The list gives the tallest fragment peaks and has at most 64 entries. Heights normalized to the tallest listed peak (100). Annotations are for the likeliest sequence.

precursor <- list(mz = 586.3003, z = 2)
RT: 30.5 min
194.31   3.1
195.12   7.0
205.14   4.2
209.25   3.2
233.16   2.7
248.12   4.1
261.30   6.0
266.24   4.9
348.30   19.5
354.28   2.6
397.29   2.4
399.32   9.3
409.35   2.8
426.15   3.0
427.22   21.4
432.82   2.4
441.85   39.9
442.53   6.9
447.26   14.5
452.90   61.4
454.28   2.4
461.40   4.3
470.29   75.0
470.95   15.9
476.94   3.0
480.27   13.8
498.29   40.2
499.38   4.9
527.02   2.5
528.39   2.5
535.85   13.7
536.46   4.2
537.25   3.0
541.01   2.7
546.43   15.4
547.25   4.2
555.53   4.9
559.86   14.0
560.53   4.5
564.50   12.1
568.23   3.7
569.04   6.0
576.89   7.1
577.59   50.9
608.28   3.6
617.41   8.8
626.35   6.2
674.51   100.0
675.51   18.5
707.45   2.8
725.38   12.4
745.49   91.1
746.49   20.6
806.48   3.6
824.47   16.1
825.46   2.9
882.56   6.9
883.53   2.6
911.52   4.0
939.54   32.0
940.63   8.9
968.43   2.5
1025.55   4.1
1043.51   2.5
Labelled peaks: 205.14: a2, 233.16: b2, 261.30: y3, 348.30: y4, 399.32: a4, 409.35: b4-18, 427.22: b4, 441.85: y10^2, 447.26: y5, 470.29: y11^2 or a5, 480.27: b5-18, 498.29: b5, 499.38: b5 M+1, 528.39: y6-18, 535.85: y12^2, 546.43: y6, 547.25: y6 M+1, 577.59: parent-18^2, 608.28: b7-18, 617.41: y7, 626.35: b7, 674.51: y8, 675.51: y8 M+1, 707.45: b8-18, 725.38: b8, 745.49: y9, 746.49: y9 M+1, 806.48: b9-18, 824.47: b9, 825.46: b9 M+1, 882.56: y10, 911.52: b10, 939.54: y11, 940.63: y11 M+1, 968.43: b11, 1025.55: b12
Leading candidate: TMGHAGAVVSGGK (confidence 0.99)
PTMs: none | Calculated mass: 1170.5815 Da | Protein match: Succinate--CoA ligase [ADP-forming] subunit alpha (sucD, A0A8I2GV05) | Precursor neutral mass: 1170.586 Da

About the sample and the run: Sample details: material: root nodule bacteroids. Digestion was done with trypsin. Tandem mass spectra were obtained on LTQ Orbitrap by means of CID fragmentation. Fragment m/z values are accurate only to about 0.5.